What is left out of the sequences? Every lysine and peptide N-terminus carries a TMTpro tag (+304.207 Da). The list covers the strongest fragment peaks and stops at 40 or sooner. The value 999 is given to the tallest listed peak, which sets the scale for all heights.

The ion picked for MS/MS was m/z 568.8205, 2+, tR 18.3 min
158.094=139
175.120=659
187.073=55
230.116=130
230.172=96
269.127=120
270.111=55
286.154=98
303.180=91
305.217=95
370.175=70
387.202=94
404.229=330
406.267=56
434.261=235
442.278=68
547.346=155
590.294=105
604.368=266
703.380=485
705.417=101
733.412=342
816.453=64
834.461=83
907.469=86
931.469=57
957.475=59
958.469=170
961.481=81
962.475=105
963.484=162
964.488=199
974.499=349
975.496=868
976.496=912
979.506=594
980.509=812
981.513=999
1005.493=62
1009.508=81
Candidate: ELGETQR, 99%
Molecular formula: C41[13C]7H82N12[15N]2O17
Monoisotopic mass: 1135.6158 Da
Explained intensity: 35%
Backbone bonds with an ion: 6 of 6
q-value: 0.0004
Order not shown by the fragments: none
Explained peaks: 175.120 = y(1) | 303.180 = y(2) | 404.229 = y(3) | 590.294 = y(5) | 703.380 = y(6) | 434.261 = b(1) | 547.346 = b(2) | 604.368 = b(3) | 733.412 = b(4) | 834.461 = b(5) | 158.094 = y(1)-NH3 | 286.154 = y(2)-NH3 | 387.202 = y(3)-NH3 | 816.453 = b(5)-H2O | 406.267 = a(1) | 705.417 = a(4) | 305.217 = whole tag

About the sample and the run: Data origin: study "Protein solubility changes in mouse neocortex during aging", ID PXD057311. The origin of the sample is Mus musculus. Experimental condition: run type: fraction series; material: neocortex; fraction: basic pH fraction 30. Peptides were generated by digestion with trypsin. Instrument = Orbitrap Exploris 480; fragmentation = HCD.